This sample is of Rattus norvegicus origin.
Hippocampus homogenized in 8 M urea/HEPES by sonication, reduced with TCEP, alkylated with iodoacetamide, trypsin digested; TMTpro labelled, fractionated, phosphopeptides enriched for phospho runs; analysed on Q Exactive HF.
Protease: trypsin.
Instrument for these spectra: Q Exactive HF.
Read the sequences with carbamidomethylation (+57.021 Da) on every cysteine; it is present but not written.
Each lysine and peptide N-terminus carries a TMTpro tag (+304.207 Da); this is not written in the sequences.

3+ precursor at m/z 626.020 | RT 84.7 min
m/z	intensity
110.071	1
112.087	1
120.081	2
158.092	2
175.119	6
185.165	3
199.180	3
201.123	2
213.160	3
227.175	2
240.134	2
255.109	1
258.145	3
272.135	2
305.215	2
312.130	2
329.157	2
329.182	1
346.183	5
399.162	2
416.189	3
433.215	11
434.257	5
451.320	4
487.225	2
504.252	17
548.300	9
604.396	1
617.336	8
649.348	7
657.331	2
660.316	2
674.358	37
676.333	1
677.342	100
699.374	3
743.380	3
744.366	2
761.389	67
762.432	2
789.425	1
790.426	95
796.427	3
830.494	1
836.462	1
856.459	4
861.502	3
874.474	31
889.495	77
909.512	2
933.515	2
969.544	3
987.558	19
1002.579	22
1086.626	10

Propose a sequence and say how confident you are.
ENEIVLLSGLASGNR
Reliability: 99%

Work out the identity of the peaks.
175.119 = y1; 346.183 = y3; 433.215 = y4; 504.252 = y5; 617.336 = y6; 674.358 = y7; 761.389 = y8; 874.474 = y9; 987.558 = y10; 1086.626 = y11; 434.257 = b1; 548.300 = b2; 677.342 = b3; 790.426 = b4; 889.495 = b5; 1002.579 = b6; 158.092 = y1-NH3; 272.135 = y2-NH3; 329.157 = y3-NH3; 416.189 = y4-NH3; 487.225 = y5-NH3; 657.331 = y7-NH3; 743.380 = y8-H2O; 744.366 = y8-NH3; 856.459 = y9-H2O; 969.544 = y10-H2O; 660.316 = b3-NH3; 649.348 = a3; 762.432 = a4; 861.502 = a5; 185.165 = int(IV-CO); 199.180 = int(LL-CO); 201.123 = int(LS); 213.160 = int(IV); 227.175 = int(LL); 240.134 = int(LSG-H2O); 258.145 = int(LSG); 329.182 = int(SGLA); 112.087 = imm R-NH3; 305.215 = whole tag

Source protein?
A-kinase anchor protein SPHKAP (Sphkap, P0C6C0), residues 123 to 137.

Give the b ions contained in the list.
b1, b2, b3, b4, b5 and b6.

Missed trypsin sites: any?
No, none.